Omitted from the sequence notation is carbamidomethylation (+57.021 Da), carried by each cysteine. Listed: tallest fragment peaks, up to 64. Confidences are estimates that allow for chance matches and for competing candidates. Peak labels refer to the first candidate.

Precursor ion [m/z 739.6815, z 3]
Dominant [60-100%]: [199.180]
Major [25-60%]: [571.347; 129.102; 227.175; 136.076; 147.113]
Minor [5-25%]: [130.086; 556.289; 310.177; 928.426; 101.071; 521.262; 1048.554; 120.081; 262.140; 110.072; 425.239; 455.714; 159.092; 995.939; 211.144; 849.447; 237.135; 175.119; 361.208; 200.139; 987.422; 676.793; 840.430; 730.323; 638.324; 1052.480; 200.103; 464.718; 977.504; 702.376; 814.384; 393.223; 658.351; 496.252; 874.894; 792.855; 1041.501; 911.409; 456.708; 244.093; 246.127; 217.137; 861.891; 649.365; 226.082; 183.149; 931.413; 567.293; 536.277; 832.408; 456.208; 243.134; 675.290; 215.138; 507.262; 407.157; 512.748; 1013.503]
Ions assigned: 147.113 -> y1, 310.177 -> y2, 496.252 -> y3, 567.293 -> y4, 638.324 -> y5, 832.408 -> y7, 792.855 -> y13²⁺, 931.413 -> y15²⁺, 995.939 -> y16²⁺, 1052.480 -> y17²⁺, 227.175 -> b2, 129.102 -> y1-H2O, 130.086 -> y1-NH3, 987.422 -> y16-NH3²⁺, 199.180 -> a2, 215.138 -> internal-LE-CO, 226.082 -> internal-EN-H2O, 243.134 -> internal-LE, 244.093 -> internal-EN, 407.157 -> internal-ENY, 101.071 -> imm(Q), 110.072 -> imm(H), 136.076 -> imm(Y), 159.092 -> imm(W)
Candidates, best first:
* LLENYVIEQCTGHAAWYK + a sodium ion in place of a proton (+21.982 Da) (site open): 90%
Protein: Lectin (LOC106597314, A0A1S3QVR5) | Position in protein: 31-48 | Protein's organism: Salmo salar

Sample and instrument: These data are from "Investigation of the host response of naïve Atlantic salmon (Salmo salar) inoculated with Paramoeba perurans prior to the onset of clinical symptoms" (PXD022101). The origin of the sample is Salmo salar. Recorded for this sample: material: blood serum. Peptides were produced with trypsin as the protease. The spectra come from Q Exactive, and fragmentation was by HCD.